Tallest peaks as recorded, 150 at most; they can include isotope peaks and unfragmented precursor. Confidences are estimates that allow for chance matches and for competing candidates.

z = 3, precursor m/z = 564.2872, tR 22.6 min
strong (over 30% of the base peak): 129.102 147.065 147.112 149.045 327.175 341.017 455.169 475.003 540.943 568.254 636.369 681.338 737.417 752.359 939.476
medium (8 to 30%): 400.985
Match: AMHDIIASDTFDKVK [99%]
Mods: none
Precursor error: +0.1 ppm
Matched intensity: 46%
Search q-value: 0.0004
Source protein: Periplasmic chaperone Spy (spy, P77754)
Stretches of unproven order: A1-D4, S8-D9, F11-V14
Peak annotations:
m/z 147.112: y1
m/z 636.369: y5
m/z 737.417: y6
m/z 939.476: y8
m/z 455.169: b4
m/z 568.254: b5
m/z 681.338: b6
m/z 129.102: y1-H2O

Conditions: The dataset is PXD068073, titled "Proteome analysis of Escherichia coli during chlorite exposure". Species of origin: Escherichia coli. Cleavage enzyme: trypsin. Instrument = Orbitrap Astral.